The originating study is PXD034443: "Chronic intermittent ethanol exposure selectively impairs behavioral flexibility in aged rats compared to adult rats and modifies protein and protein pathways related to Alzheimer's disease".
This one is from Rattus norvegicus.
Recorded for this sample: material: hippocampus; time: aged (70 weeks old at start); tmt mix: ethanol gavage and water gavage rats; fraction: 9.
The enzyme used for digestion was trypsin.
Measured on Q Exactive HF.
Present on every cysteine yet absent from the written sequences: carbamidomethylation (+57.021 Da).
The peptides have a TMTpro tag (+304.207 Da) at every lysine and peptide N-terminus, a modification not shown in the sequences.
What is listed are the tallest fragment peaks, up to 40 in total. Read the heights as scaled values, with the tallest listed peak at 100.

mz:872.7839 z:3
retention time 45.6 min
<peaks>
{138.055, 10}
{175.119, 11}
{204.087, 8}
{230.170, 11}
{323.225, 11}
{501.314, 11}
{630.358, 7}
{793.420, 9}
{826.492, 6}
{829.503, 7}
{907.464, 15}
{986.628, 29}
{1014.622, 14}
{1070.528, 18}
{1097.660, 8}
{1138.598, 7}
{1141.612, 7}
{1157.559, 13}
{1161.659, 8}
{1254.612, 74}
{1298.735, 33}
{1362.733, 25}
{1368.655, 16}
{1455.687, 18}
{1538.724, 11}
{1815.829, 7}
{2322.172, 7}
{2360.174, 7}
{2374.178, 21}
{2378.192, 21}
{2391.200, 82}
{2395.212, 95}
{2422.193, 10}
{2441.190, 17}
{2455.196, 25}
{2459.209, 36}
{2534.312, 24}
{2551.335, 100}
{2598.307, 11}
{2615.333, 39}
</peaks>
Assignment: KNYM[+15.9949]SNPSYNYEIVNR
Reliability: 99%
PTMs: oxidation on M4 | Matched intensity: 37% | Bonds covered: 11 of 15 | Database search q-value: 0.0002 | Residues whose order the peaks leave open: K1-Y3, I13-N15
Peak assignments:
- y10, 1254.612
- b6-CH4SO, 1298.735
- a3, 986.628
- b6, 1362.733
- y12, 1455.687
- y8, 1070.528
- y11, 1368.655
- y7, 907.464
- b3, 1014.622
- y9, 1157.559
- y1, 175.119
- y4, 501.314
- y13-CH4SO, 1538.724
- y6, 793.420
- b4-CH4SO, 1097.660
- b4, 1161.659
- y5, 630.358
- y15-CH4SO, 1815.829